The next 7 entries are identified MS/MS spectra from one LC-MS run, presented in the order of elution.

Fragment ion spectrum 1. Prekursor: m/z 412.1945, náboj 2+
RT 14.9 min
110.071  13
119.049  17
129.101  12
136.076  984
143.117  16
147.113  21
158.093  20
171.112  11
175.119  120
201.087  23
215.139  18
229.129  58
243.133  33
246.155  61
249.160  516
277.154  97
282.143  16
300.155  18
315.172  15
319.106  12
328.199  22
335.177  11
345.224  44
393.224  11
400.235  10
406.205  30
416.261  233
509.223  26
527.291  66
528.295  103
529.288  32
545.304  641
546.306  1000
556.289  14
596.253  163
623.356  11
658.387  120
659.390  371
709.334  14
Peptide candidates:
* GGLSCAGMK (90%)
Formula: C32H58N10O11S2 | From protein: ATP synthase subunit beta (atpD, B2UNX4) | Protein's organism: Akkermansia muciniphila
Annotated peaks: 147.11 [y1], 335.18 [y3], 406.21 [y4], 509.22 [y5], 596.25 [y6], 709.33 [y7], 315.17 [b4], 129.10 [y1-H2O]

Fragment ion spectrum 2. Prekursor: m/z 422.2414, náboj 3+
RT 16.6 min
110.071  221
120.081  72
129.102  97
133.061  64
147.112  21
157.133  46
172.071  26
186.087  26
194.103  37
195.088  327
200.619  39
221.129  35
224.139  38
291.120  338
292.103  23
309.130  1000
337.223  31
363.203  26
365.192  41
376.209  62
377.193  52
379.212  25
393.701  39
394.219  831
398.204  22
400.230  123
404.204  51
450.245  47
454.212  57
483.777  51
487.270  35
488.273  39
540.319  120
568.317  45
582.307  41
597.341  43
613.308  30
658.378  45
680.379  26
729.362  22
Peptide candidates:
* ANLERLPAPAGR (90%)
Formula: C54H93N19O16 | From protein: L-fucose transporter (Amuc_1833, B2UN40) | Protein's organism: Akkermansia muciniphila
Annotated peaks: 400.23 [y4], 200.62 [y4^2], 568.32 [y6], 483.78 [y9^2], 540.32 [y10^2], 597.34 [y11^2], 186.09 [b2], 680.38 [b6-NH3]

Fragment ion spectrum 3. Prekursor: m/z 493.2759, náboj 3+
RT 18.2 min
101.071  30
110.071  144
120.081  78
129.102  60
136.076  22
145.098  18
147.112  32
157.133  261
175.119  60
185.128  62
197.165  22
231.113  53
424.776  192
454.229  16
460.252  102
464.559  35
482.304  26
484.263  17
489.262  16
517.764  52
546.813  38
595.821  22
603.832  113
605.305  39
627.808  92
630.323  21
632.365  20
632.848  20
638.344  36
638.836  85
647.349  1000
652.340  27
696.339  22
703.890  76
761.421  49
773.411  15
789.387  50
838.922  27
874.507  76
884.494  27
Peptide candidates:
* ALSNEDLRLKYR (99%)
Formula: C64H108N20O20 | From protein: Aspartate--tRNA(Asp/Asn) ligase (aspS, B2UKU7) | Protein's organism: Akkermansia muciniphila
Annotated peaks: 175.12 [y1], 424.78 [y6^2], 546.81 [y8^2], 603.83 [y9^2], 647.35 [y10^2], 703.89 [y11^2], 185.13 [b2], 638.34 [y10-H2O^2], 638.84 [y10-NH3^2], 157.13 [a2], 136.08 [immonium Y]

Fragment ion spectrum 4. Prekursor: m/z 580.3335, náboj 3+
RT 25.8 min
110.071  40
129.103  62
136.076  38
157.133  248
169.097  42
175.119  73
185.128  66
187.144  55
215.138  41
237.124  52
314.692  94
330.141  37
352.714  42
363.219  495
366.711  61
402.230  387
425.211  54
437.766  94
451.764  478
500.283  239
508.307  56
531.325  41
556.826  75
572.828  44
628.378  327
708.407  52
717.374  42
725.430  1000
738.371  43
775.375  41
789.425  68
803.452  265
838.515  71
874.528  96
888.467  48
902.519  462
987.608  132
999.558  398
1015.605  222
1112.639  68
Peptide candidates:
* AINNTLLPLTEQQKR (90%)
Formula: C75H131N23O24 | From protein: SecDF P1 head subdomain domain-containing protein (Amuc_2142, B2UPS2) | Protein's organism: Akkermansia muciniphila
Annotated peaks: 175.12 [y1], 789.43 [y6], 902.52 [y7], 451.76 [y7^2], 999.56 [y8], 500.28 [y8^2], 1112.64 [y9], 556.83 [y9^2], 185.13 [b2], 157.13 [a2], 330.14 [NNT internal]

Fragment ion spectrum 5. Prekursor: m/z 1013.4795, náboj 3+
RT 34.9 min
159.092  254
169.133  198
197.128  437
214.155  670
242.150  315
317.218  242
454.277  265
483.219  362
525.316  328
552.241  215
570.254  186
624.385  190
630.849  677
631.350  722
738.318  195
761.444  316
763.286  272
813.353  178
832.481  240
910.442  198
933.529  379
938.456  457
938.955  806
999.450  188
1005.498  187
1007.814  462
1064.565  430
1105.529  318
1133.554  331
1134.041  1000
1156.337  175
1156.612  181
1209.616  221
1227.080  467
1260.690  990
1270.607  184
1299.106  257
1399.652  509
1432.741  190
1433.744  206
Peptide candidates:
* QLSNGSWGWFGGAEEGDPVMTAHVAHGLK (90%)
Formula: C135H196N38O41S | From protein: Alpha-2-macroglobulin domain protein (Amuc_1565, B2ULJ9) | Protein's organism: Akkermansia muciniphila
Annotated peaks: 317.22 [y3], 454.28 [y4], 525.32 [y5], 624.39 [y6], 761.44 [y7], 832.48 [y8], 933.53 [y9], 1064.57 [y10], 1260.69 [y12], 630.85 [y12^2], 1432.74 [y14], 938.46 [y19^2], 242.15 [b2], 483.22 [b5-NH3], 570.25 [b6-NH3], 813.35 [b8-NH3], 214.16 [a2], 1007.81 [parent-NH3^3], 169.13 [PV-CO internal], 197.13 [PV internal], 159.09 [immonium W], 631.35 [y12^2+i], 938.96 [y19^2+i], 1433.74 [y14+i]

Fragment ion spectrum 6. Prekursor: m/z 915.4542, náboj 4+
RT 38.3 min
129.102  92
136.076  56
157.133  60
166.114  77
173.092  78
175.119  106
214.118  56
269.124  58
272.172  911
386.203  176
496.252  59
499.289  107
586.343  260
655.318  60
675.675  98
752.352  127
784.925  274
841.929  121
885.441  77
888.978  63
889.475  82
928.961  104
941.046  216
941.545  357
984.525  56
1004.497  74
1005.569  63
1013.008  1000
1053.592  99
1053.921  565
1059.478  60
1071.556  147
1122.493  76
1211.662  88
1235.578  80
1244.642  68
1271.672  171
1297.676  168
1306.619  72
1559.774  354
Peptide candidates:
* ALGYMEKPCEIAQSIPASSPEDFNAKLLHDLDR (90%)
Formula: C160H252N42O52S2 | From protein: Methylmalonyl-CoA mutase (Amuc_1984, B2UNS9) | Protein's organism: Akkermansia muciniphila
Annotated peaks: 175.12 [y1], 655.32 [y5], 841.93 [y14^2], 885.44 [y15^2], 928.96 [y16^2], 1013.01 [y18^2], 675.68 [y18^3], 1122.49 [b10], 1235.58 [b11], 1306.62 [b12], 386.20 [y3-NH3], 1004.50 [y18-NH3^2], 752.35 [b14-H2O^2], 157.13 [a2], 136.08 [immonium Y]
Probably co-isolated: FDPTVTVSFHLTVDPR, charge 2, m/z 915.97; its peaks: 272.17 [y2], 984.53 [y8], 1071.56 [y9], 1271.67 [y11], 1559.77 [b14]

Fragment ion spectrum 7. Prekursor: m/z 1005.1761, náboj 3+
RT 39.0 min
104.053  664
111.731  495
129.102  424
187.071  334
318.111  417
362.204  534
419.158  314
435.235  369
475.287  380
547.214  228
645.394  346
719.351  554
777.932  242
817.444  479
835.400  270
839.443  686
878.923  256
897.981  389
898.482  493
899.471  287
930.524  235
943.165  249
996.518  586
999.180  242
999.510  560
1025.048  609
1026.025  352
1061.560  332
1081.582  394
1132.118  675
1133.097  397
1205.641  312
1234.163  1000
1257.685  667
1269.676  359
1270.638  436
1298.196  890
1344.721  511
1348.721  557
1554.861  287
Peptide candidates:
* DAMTGAGFTIGGKDHPISPVMLGDAVLSQK (99%)
Formula: C131H213N35O42S2 | From protein: 2-amino-3-ketobutyrate coenzyme A ligase (kbl, B2ULD3) | Protein's organism: Akkermansia muciniphila
Annotated peaks: 362.20 [y3], 475.29 [y4], 645.39 [y6], 817.44 [y8], 930.52 [y9], 1061.56 [y10], 1257.69 [y12], 1344.72 [y13], 1554.86 [y15], 777.93 [y15^2], 996.52 [y19^2], 1025.05 [y20^2], 1081.58 [y21^2], 1132.12 [y22^2], 1205.64 [y23^2], 1234.16 [y24^2], 1269.68 [y25^2], 1298.20 [y26^2], 1348.72 [y27^2], 899.47 [y27^3], 187.07 [b2], 318.11 [b3], 419.16 [b4], 547.21 [b6], 835.40 [b17^2], 878.92 [b18^2], 129.10 [y1-H2O], 999.18 [parent-H2O^3], 999.51 [parent-NH3^3], 435.24 [HPIS internal], 104.05 [immonium M]

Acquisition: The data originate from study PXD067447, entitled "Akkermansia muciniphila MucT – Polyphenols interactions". Sample organism: Akkermansia muciniphila ATCC BAA-835. Recorded for this sample: strain: MucT (ATCC BAA-835); material: cells; medium: basal medium; treatment: vehicle control; time: 21 h. enzyme=trypsin. How were the spectra acquired? On Orbitrap Exploris 480, using HCD.